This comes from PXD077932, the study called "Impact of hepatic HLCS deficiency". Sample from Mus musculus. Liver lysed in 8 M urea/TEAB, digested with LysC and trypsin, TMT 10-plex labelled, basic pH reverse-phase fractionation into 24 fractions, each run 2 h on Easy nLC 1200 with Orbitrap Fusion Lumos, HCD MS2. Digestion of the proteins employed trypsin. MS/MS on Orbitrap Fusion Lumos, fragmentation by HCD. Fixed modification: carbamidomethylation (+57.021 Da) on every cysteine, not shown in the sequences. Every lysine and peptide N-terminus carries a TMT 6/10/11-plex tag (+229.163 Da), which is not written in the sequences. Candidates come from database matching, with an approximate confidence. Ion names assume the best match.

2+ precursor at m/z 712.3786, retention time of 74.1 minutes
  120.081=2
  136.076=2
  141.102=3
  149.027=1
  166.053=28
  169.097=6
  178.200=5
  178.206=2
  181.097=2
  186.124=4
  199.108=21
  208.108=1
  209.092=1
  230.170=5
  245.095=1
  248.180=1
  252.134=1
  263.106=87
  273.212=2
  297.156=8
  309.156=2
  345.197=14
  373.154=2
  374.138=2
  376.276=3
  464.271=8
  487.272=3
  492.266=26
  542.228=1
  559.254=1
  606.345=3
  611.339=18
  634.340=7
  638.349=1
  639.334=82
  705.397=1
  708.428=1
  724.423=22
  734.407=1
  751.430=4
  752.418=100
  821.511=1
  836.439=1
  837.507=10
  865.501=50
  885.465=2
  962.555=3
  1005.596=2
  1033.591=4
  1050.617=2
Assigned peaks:
y1 166.053
y2 263.106
y5 559.254
b1 345.197
b2 492.266
b3 639.334
b4 752.418
b5 865.501
b6 962.555
b7 1033.591
y2-CH4SO 199.108
y2-H2O 245.095
y3-H2O 373.154
y3-NH3 374.138
y5-NH3 542.228
b4-H2O 734.407
a2 464.271
a3 611.339
a4 724.423
a5 837.507
a7 1005.596
int(PA-CO) 141.102
int(PA) 169.097
int(PAQ) 297.156
immonium F 120.081
tag ion 230.170
Potential peptides:
- DFFLLPAQPM(+15.99): 99%
Modifications: oxidation on M10; Formula: C65[13C]4H103N12[15N]O17S; Monoisotopic mass: 1422.7420 Da; Precursor error: +0.4 ppm; Bonds covered: 9 of 9; From protein: Kynurenine 3-monooxygenase (Kmo, Q91WN4); Protein positions: 276-285; Taxon: Mus musculus